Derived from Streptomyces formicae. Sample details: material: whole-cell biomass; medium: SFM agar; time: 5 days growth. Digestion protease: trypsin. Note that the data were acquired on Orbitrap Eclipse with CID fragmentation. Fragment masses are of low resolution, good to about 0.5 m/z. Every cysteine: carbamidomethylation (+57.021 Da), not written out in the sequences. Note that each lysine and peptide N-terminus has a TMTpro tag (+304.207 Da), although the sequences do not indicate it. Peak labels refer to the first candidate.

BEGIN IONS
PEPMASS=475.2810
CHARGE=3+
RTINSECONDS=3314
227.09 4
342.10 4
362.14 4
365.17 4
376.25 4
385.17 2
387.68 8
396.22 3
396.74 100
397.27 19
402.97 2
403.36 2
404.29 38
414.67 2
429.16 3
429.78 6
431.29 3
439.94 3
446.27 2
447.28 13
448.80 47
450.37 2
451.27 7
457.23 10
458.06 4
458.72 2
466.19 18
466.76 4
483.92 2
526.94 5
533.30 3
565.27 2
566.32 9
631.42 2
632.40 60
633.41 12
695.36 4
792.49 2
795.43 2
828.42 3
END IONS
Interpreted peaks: y1 +K 451.27, y2 +D 566.32, y3 +E 695.36, y4 +P 792.49, y4 2+ 396.74, y5 2+ +V 446.27, b1 +V 404.29, b2 +E 533.30, b3 +V 632.40, b4 2+ +P 365.17, b5 2+ +E 429.78, y4-H2O 2+ 387.68, a1 376.25, b3 isotope 633.41
Interpretation: VEVPEDK
Confidence in the match: very high
PTMs: only the fixed ones
Molecular formula: C51[13C]14H108N10[15N]4O20
Protein match: Desferrioxamine E biosynthesis protein DesD, Siderophore synthetase superfamily, group C, Siderophore synthetase component, ligase (KY5_2924, A0A291Q8I5)
Location: 481-487
Order not fixed by the main ion series: none